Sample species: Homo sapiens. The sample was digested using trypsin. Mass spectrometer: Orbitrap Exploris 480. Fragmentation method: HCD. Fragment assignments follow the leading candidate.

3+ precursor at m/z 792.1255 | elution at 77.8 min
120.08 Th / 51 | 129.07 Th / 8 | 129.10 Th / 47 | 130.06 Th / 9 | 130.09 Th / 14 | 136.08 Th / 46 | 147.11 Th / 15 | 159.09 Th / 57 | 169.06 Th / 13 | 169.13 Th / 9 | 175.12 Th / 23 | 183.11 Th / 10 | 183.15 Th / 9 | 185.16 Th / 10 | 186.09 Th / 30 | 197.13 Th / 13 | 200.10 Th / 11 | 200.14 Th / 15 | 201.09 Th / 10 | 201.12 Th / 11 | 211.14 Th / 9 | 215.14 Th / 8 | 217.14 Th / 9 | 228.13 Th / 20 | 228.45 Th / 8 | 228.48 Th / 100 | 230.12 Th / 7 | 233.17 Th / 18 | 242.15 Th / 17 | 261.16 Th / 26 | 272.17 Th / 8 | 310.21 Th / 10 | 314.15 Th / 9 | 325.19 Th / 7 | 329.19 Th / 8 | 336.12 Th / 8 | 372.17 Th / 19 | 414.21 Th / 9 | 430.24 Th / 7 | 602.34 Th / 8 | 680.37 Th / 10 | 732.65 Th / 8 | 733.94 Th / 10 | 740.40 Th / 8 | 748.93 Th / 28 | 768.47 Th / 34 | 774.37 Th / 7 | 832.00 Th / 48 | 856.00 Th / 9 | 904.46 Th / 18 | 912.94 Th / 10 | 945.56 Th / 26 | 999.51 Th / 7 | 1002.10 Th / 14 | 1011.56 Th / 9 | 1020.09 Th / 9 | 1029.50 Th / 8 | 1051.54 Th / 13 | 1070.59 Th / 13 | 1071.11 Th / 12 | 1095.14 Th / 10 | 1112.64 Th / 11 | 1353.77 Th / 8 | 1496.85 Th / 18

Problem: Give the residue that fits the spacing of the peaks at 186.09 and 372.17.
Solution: For a gap of 186.08, the match is tryptophan (W), with residue mass 186.08.

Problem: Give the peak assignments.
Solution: 175.12 is y_1; 329.19 is y_3; 430.24 is y_4; 768.47 is y_7; 1112.64 is y_10; 1353.77 is y_12; 733.94 is y_13++; 832.00 is y_15++; 945.56 is y_17++; 1002.10 is y_18++; 1095.14 is y_19++; 186.09 is b_2; 372.17 is b_3; 169.06 is b_2-NH3; 310.21 is internal LPV; 325.19 is internal NLP; 414.21 is internal WIN; 159.09 is W immonium

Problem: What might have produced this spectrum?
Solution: GQWINLPVLQLTKDPLKTPGR
Assignment confidence: 99%

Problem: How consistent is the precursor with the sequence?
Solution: The calculated m/z comes out at 792.1250, for an error of +0.6 ppm.

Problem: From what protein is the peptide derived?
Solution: Aladin (AAAS, Q9NRG9), residues 40 to 60.

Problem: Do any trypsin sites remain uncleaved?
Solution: 2 left uncut: after K13 and K17.